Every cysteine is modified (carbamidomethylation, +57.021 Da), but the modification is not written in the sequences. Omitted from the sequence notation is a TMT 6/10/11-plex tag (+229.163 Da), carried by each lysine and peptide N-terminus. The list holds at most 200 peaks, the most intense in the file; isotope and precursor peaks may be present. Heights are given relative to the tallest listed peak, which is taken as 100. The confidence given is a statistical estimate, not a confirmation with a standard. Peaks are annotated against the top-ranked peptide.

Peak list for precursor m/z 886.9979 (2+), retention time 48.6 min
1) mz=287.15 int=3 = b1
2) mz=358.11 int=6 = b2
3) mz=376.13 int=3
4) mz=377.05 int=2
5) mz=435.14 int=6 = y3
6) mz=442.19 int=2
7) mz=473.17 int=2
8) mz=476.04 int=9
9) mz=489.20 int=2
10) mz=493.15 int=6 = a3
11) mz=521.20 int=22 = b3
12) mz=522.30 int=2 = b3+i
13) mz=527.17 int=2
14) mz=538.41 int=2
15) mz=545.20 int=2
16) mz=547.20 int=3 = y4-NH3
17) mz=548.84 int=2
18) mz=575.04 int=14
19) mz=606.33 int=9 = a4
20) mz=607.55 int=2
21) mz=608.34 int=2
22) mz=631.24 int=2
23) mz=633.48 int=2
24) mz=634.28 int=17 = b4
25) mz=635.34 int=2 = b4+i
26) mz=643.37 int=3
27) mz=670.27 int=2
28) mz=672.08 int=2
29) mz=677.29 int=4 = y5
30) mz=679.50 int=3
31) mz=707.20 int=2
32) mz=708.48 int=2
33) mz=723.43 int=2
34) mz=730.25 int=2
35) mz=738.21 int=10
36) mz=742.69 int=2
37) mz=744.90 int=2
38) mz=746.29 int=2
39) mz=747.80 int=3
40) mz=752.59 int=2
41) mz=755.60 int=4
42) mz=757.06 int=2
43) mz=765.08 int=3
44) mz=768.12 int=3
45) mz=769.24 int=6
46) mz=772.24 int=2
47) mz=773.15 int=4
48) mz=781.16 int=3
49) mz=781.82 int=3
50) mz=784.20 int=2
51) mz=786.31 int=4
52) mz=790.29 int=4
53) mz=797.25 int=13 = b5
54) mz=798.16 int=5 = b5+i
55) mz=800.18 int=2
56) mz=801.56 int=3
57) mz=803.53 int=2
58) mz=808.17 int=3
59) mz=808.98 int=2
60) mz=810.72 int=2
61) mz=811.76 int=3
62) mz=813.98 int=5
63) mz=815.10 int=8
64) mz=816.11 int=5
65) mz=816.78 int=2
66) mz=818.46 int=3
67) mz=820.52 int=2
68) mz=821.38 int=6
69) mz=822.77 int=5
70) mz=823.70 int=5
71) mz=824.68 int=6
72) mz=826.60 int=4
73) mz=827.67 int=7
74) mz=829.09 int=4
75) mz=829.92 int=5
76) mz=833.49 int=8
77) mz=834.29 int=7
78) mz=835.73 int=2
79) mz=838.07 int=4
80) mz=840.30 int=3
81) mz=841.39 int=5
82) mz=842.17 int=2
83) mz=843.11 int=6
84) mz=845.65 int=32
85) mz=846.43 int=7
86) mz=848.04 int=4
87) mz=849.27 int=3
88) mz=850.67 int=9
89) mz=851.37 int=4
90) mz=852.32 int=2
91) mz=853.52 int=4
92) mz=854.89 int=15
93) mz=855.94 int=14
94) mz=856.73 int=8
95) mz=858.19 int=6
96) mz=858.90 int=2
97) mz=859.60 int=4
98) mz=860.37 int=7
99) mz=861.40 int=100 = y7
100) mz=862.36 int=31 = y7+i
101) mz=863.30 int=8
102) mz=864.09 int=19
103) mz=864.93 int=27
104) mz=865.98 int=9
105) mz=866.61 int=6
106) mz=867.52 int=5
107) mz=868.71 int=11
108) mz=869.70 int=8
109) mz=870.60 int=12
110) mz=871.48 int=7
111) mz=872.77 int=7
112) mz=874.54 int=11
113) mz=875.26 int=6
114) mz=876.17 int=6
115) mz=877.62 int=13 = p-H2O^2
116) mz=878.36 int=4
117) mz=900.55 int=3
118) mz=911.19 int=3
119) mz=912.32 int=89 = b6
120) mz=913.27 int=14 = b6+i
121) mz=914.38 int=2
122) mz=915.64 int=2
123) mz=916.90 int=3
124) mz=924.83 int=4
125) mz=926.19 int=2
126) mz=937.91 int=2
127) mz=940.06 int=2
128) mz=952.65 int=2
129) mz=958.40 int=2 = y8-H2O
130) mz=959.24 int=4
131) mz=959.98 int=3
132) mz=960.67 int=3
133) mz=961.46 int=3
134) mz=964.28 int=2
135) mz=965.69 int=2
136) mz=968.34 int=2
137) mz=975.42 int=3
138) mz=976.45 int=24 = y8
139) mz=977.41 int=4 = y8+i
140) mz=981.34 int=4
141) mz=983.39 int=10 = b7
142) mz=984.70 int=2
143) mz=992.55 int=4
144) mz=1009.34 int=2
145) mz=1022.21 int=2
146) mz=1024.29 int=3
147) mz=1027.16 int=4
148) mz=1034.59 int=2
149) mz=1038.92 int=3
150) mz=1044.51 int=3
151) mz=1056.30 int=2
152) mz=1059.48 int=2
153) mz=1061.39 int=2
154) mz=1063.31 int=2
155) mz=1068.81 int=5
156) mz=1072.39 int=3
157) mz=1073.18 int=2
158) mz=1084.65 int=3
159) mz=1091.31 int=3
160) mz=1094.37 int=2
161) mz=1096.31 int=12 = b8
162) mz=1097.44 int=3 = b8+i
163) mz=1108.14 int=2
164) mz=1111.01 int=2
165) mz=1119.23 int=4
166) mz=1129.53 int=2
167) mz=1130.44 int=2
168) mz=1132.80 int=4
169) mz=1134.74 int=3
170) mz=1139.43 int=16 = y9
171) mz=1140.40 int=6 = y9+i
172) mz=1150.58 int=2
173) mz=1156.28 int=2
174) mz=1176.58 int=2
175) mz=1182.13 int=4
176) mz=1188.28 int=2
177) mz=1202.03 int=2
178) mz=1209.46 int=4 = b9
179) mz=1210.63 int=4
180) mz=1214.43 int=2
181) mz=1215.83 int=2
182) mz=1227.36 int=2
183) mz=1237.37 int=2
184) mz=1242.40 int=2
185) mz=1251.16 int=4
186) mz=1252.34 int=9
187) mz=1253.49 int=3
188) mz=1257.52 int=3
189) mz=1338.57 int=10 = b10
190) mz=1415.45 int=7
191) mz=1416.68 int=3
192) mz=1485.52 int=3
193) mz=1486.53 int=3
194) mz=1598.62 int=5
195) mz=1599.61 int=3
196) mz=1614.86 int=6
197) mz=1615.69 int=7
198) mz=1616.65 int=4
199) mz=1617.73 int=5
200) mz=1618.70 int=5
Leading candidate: GAYIYN[Deamidated]ALIEFIR [0.99]
Modified residues: deamidation on N6
Formula: C82[13C]4H130N17[15N]O22
Precursor error: +5.7 ppm
Backbone bonds with an ion: 10 of 12
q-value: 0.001
Protein: Threonine--tRNA ligase 1, cytoplasmic (TARS1, P26639)
Position in protein: 349-361
Neutral mass: 1771.981 Da

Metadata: The sample derives from Homo sapiens. The peptides result from digestion with trypsin. The spectra come from Orbitrap Fusion Lumos, and fragmentation was by CID. Low-resolution MS/MS; allow 0.5 m/z on fragment masses.